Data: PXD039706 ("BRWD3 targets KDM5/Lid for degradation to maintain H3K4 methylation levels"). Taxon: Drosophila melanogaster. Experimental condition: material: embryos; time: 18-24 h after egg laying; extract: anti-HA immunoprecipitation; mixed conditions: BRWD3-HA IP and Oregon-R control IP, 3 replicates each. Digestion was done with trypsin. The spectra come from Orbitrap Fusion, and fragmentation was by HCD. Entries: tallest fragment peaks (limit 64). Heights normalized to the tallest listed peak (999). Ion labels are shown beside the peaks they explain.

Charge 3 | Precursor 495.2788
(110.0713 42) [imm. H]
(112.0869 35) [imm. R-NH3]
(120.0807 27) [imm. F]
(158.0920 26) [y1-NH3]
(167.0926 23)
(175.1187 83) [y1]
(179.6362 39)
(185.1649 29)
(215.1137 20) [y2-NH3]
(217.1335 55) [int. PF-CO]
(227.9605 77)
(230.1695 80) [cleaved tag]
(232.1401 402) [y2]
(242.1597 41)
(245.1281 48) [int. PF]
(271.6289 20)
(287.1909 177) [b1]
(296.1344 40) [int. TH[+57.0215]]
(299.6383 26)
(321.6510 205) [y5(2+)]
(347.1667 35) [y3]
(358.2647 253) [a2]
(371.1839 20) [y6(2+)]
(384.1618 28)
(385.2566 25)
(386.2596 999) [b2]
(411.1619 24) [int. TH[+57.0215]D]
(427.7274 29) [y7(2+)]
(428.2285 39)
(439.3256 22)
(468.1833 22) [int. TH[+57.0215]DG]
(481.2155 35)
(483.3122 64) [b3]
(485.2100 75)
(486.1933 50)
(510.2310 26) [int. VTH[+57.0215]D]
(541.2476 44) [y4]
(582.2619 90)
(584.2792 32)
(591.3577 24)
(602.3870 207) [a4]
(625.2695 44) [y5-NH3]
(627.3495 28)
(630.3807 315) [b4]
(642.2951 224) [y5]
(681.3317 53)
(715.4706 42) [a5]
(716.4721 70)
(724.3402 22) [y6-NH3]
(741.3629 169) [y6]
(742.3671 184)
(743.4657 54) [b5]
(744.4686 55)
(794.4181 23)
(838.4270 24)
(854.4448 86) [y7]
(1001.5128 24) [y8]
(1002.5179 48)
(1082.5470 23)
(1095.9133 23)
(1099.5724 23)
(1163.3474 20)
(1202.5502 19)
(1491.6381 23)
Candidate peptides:
* [+229.1629]-GVPFLVTH[+57.0215]DGR | 90%
Mods: a TMT 6/10/11-plex tag on the N-terminus and carbamidomethylation on H8 | Elemental formula: C64[13C]4H107N18[15N]O18 | Monoisotopic mass: 1482.8146 Da | Mass error: -0.0 ppm | Cleavages seen: 10 of 10 | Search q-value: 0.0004 | From protein: Small ribosomal subunit protein eS4 (RpS4, P41042) | Precursor neutral mass: 1482.815 Da | Order taken from the database: none